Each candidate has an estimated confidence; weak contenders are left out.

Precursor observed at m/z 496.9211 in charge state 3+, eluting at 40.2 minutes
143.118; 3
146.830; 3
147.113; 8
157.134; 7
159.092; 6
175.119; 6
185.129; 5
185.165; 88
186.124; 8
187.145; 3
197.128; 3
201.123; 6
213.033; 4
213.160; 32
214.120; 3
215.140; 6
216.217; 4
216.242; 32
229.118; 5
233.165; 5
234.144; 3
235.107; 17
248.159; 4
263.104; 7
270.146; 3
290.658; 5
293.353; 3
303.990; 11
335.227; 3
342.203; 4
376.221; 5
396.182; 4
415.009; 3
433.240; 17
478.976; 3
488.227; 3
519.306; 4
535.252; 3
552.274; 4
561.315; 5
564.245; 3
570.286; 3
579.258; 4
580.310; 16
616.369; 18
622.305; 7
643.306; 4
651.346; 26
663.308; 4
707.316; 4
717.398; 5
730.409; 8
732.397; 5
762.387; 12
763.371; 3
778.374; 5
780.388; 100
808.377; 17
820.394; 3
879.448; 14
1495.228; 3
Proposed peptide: GNPEGQGVVAFGQTK - high
PTMs: none | Calculated mass: 1487.7369 Da | Cleavages seen: 6 of 14 | Protein match: Solute carrier family 25 member 44 (SLC25A44, A0A3Q1MXP5) | Residues: 244-258 | Organism: Bos taurus | Observed mass: 1487.741 Da
Peaks accounted for: y1+ 147.11 | y2+ 248.16 | y5++ 290.66 | y3+ 376.22 | y4+ 433.24 | y5+ 580.31 | y6+ 651.35 | y7-H2O+ 732.40 | b9-H2O+ 820.39

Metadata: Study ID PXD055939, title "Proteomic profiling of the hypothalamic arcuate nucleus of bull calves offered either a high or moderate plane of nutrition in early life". The sample was taken from Bos taurus. Conditions of this sample: material: hypothalamic arcuate nucleus. For digestion, trypsin was used. Instrument and fragmentation method: Q Exactive HF, HCD.